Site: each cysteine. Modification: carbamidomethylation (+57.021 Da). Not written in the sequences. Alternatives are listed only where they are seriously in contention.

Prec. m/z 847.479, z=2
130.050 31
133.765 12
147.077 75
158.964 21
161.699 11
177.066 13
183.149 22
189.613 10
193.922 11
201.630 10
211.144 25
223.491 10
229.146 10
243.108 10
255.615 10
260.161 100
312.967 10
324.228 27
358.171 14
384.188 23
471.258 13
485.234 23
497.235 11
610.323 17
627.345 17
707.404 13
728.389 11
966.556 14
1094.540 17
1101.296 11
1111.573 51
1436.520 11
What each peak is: 147.077 = y1, 260.161 = y2, 966.556 = y9, 471.258 = b5, 627.345 = b7, 728.389 = b8, 1111.573 = b12, 130.050 = y1-NH3, 610.323 = b7-NH3, 1094.540 = b12-NH3, 183.149 = int PL-CO, 211.144 = int PL, 324.228 = int PLI, 358.171 = int SGNV, 384.188 = int PTGQ
Peptide: ISGNVGVTPTGQPLILQ (90%)
Modifications: none
Calculated mass: 1692.9410 Da
Explained intensity: 69%
Backbone bonds with an ion: 6 of 16
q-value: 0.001
Protein: PEFG-CTERM sorting domain-containing protein (NVIE_013530, A0A060HPV9)
Measured neutral mass: 1692.943 Da
Peptide ends: one end was not made by the enzyme
Order not shown by the fragments: I1-V5, G6-V7, P9-Q12, P13-I15

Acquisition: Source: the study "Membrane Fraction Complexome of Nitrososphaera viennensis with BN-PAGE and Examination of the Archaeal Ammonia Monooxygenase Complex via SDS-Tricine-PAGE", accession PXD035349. The biological material was derived from Nitrososphaera viennensis EN76. Conditions of this sample: strain: EN76; material: membrane fraction; medium: freshwater medium with ammonium chloride and pyruvate; setting: continuous bioreactor culture; extract: n-dodecyl-beta-D-maltoside solubilised membrane proteins, gel bands. Peptides were produced with trypsin as the protease. Note that the instrument was Q Exactive HF. Charge deconvolution was applied to those fragments whose charge was readable.